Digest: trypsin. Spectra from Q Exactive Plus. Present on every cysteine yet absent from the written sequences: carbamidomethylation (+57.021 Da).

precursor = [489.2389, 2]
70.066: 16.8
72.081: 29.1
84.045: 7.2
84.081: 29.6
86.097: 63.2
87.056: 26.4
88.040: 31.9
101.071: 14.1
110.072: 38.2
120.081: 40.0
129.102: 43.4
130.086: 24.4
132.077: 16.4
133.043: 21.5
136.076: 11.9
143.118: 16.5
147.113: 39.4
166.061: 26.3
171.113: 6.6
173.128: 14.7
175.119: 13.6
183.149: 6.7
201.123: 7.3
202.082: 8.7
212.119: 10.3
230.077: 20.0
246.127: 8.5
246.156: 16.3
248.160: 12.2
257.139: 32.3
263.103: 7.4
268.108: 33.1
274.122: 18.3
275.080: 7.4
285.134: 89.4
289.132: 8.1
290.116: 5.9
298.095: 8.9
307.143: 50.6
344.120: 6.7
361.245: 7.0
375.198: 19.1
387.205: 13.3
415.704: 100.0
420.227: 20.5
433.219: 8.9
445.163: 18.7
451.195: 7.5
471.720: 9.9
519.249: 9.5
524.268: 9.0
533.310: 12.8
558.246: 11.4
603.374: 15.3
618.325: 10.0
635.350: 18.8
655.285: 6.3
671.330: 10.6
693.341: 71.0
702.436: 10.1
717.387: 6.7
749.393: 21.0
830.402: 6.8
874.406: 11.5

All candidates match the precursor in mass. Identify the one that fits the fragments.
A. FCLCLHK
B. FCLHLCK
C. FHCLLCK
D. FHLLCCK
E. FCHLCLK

Option C, FHCLLCK. Matched b and y ions by option: 3 for A, 7 for B, 11 for C, 7 for D and 7 for E.

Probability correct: 99%
Fragment matches: {"y1 +K": 147.113, "y2 +C": 307.143, "y3 +L": 420.227, "y4 +L": 533.310, "y5 +C": 693.341, "y6 +H": 830.402, "y6 2+": 415.704, "b2 +FH": 285.134, "b3 +C": 445.163, "b4 +L": 558.246, "b5 +L": 671.330, "y1-H2O": 129.102, "y1-NH3": 130.086, "y2-H2O": 289.132, "y2-NH3": 290.116, "a2": 257.139, "CL-CO internal": 246.127, "CL internal": 274.122, "HC internal": 298.095, "CLL internal": 387.205, "HCLL internal": 524.268, "immonium K-NH3": 84.081, "immonium L/I": 86.097, "immonium H": 110.072, "immonium F": 120.081, "immonium C(cam)": 133.043}